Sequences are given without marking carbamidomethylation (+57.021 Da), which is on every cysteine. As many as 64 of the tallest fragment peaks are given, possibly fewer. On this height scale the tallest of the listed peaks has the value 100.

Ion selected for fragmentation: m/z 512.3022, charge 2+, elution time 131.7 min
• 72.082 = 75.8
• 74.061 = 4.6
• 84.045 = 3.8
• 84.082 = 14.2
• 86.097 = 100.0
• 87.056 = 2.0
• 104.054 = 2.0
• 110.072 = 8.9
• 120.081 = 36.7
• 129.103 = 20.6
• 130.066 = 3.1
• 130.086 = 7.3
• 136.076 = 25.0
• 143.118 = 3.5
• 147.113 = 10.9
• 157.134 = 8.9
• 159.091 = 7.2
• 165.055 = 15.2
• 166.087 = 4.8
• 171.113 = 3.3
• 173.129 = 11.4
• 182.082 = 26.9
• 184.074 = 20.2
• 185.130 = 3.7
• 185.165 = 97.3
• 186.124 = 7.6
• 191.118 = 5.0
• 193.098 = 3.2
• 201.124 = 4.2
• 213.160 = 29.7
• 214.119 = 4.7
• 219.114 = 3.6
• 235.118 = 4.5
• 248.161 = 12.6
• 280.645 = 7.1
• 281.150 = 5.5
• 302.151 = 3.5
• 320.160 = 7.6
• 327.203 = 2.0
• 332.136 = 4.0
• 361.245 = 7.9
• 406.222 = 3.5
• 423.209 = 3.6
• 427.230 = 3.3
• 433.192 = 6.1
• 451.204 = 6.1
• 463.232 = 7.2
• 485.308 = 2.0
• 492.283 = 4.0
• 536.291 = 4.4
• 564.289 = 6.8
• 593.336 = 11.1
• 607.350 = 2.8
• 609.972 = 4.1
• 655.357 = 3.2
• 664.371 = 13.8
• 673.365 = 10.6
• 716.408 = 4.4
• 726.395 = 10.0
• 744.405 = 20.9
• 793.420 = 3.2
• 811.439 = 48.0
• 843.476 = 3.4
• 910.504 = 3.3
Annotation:
ion	m/z
y1 +K	147.113
y2 +T	248.161
y3 +I	361.245
y4 +M	492.283
y5 +T	593.336
y6 +A	664.371
y7 +F	811.439
y7^2+	406.222
y8 +V	910.504
b2 +LV	213.160
y1-18	129.103
y1-17	130.086
y7-18	793.420
a2	185.165
int(FA-28)	191.118
int(FA)	219.114
int(FAT-18)	302.151
int(FAT)	320.160
int(FATM)	451.204
immonium V	72.082
immonium T	74.061
immonium K-17	84.082
immonium L/I	86.097
immonium M	104.054
immonium F	120.081
Suggested sequence: LVFATMITK
Estimated probability: 99%
Modifications: none; Precursor mass error: +6.3 ppm; Bond coverage: 8 of 8; Organism: Homo sapiens; Order taken from the database: none

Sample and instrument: The sample under study is from Homo sapiens. The sample: material: glioblastoma cell line cells. Fragmentation by HCD.